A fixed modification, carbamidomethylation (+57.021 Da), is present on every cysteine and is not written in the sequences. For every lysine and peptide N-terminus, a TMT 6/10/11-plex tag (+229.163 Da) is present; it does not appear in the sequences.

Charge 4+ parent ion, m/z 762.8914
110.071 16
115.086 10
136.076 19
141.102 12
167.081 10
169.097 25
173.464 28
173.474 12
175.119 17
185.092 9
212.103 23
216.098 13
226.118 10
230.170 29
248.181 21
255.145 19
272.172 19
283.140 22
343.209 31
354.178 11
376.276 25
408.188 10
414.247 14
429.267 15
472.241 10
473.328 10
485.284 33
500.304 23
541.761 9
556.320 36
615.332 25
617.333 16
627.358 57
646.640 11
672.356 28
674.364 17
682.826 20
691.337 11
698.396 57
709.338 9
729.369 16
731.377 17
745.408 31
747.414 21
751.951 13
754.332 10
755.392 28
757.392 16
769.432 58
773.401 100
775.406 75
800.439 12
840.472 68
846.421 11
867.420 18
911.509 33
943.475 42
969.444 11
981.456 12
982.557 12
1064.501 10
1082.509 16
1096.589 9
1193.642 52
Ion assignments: 141.102 (int AP-CO), 167.081 (int PS-H2O), 169.097 (int AP), 175.119 (y1), 185.092 (int PS), 212.103 (int PN), 216.098 (int NT), 230.170 (tag ion), 255.145 (y2-NH3), 272.172 (y2), 283.140 (int PNA), 343.209 (y3), 354.178 (int PNAA), 414.247 (y4), 429.267 (b3), 485.284 (y5), 500.304 (b4), 556.320 (y6), 615.332 (b5), 627.358 (y7), 672.356 (b6), 698.396 (y8), 745.408 (a7), 755.392 (b7-H2O), 769.432 (y9), 773.401 (b7), 840.472 (y10), 911.509 (y11), 1096.589 (y13), 1193.642 (y14)
Call: AGAAN[Deamidated]GTPPSSGPSSGINTPNAAAAAAAAAAPR isolated at M+1 - 0.85
Calculated monoisotopic mass: 3046.5271 Da
Share of listed intensity explained: 61%
From protein: Putative SCP160 protein (CTHT_0044100, G0S906)
Residues: 95-127
Protein's organism: Chaetomium thermophilum
Neutral mass: 3047.536 Da (M+1 peak)
Order not fixed by the main ion series: A1-A3, P8-T19, N21-A22

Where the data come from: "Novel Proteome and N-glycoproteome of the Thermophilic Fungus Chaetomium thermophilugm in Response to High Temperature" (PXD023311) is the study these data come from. The biological material was derived from Thermochaetoides thermophila. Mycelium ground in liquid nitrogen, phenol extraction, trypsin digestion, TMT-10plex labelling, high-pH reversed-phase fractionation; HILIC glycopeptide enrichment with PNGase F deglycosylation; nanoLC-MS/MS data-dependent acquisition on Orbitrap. Recorded for this sample: strain: CGMCC 3.17990; material: mycelium; medium: CCM medium; time: 3 days growth; temperature: 30, 50 and 55 °C mixed in one TMT set; fraction: 3. Enzyme: trypsin. How were the spectra acquired? On Q Exactive Plus, using HCD.